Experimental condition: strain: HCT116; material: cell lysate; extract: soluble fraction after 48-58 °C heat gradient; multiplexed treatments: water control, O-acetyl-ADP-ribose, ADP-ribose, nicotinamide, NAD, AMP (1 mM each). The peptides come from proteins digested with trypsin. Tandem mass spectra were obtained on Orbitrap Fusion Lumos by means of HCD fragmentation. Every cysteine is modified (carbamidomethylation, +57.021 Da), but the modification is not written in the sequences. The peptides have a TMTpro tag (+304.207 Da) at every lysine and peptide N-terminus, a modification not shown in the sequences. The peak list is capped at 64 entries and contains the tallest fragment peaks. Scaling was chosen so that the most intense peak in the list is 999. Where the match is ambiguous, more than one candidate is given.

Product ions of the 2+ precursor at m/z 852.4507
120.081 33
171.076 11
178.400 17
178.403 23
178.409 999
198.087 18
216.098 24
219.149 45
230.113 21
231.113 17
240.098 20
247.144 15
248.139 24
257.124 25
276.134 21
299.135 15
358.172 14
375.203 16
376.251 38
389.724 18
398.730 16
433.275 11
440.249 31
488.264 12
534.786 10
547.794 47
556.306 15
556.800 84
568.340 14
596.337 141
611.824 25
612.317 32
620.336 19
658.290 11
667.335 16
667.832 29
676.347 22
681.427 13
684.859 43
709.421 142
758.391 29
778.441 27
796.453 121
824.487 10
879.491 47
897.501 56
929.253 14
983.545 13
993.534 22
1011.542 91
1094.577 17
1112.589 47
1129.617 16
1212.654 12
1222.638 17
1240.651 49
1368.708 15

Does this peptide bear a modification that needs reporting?
No, there is none to report.

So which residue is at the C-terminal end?
A (alanine).

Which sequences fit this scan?
AGYLSTNTQQFVA
P(correct): 99%
Alternative assignments: n/a

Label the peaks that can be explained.
120.081 imm. F, 358.172 int. TQQ, 375.203 int. QFV, 376.251 b1, 433.275 b2, 568.340 a3, 596.337 b3, 681.427 a4, 709.421 b4, 778.441 b5-H2O, 796.453 b5, 879.491 b6-H2O, 897.501 b6, 983.545 a7, 993.534 b7-H2O, 1011.542 b7, 1094.577 b8-H2O, 1112.589 b8, 1212.654 a9, 1222.638 b9-H2O, 1240.651 b9, 1368.708 b10

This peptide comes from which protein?
Plexin-B2 (PLXNB2, O15031), residues 208 to 220.